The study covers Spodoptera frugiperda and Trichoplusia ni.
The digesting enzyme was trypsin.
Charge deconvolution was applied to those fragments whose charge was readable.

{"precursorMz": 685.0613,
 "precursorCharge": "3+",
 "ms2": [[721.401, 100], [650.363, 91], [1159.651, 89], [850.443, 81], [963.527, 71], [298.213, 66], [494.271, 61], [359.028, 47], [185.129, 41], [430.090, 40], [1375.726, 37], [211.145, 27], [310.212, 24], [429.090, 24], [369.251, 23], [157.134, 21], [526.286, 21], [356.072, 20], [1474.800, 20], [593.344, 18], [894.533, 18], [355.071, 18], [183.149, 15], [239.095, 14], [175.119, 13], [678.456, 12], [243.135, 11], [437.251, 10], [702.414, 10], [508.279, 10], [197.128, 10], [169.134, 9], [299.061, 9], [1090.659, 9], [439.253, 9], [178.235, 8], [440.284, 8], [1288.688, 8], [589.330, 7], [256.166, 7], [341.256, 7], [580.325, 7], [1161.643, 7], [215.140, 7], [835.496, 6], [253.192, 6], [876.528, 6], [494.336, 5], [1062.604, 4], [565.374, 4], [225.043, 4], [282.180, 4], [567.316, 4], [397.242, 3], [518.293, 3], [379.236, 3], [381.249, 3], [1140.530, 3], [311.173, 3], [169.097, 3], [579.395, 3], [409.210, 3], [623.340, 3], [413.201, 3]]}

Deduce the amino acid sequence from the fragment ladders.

The precursor ion (m/z 685.0613, charge 3+) has a neutral mass of 2052.162 Da.

y ions, from the C-terminus, starting at water plus a proton (19.018):
y1 175.119: +156.101 = R
y3 437.251: +262.132 = possibly V + Y (order not shown)
y4 494.271: +57.020 = G
y5 593.344: +99.073 = V
y6 650.363: +57.019 = G
y7 721.401: +71.038 = A
y8 850.443: +129.042 = E
y9 963.527: +113.084 = L/I
y10 1062.604: +99.077 = V
y11 1159.651: +97.047 = P
y12 1288.688: +129.037 = E
y13 1375.726: +87.038 = S
y14 1474.800: +99.074 = V
Interval from the last y ion to the full peptide (MH+): 578.37 = an open gap

Here is the b series, read from the N-terminus and starting from a proton (1.007):
b2 185.129: +184.122 = possibly A + L/I (order not shown)
b3 298.213: +113.084 = L/I
b4 369.251: +71.038 = A
b6 579.395: +210.144 = possibly L/I + P (order not shown)
b7 678.456: +99.061 = V
b9 894.533: +216.077 = possibly D + T, or E + S (order not shown)
b11 1090.659: +196.126 = possibly P + V (order not shown)

Reading, N- to C-terminus: (184.122 Da)LA(210.144 Da)VSEPVLEAGVG(262.132 Da)R (unresolved stretches are given as masses). L stands for leucine or isoleucine, which have the same mass.

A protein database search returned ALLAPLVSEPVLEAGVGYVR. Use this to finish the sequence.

Gap 184.122 -> AL (184.121)
Gap 210.144 -> PL (210.137)
Gap 262.132 -> YV (262.132)
The whole peptide comes to 2052.162 Da, against 2052.162 measured.

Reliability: near certain, 99%
Ion assignments: 175.119 = y1; 437.251 = y3; 494.271 = y4; 593.344 = y5; 650.363 = y6; 721.401 = y7; 850.443 = y8; 963.527 = y9; 1062.604 = y10; 1159.651 = y11; 580.325 = y11²⁺; 1288.688 = y12; 1375.726 = y13; 1474.800 = y14; 185.129 = b2; 298.213 = b3; 369.251 = b4; 579.395 = b6; 678.456 = b7; 894.533 = b9; 1090.659 = b11; 876.528 = b9-H2O; 157.134 = a2; 341.256 = a4; 169.097 = AP internal; 169.134 = PV-CO internal; 183.149 = PL-CO internal; 197.128 = PV internal; 211.145 = PL internal; 215.140 = LE-CO internal; 243.135 = LE internal; 282.180 = LAP internal; 310.212 = PLV internal; 381.249 = APLV internal; 397.242 = PLVS internal; 413.201 = VSEP internal; 439.253 = EPVL internal; 526.286 = PLVSE internal; 567.316 = PVLEAG internal; 623.340 = PLVSEP internal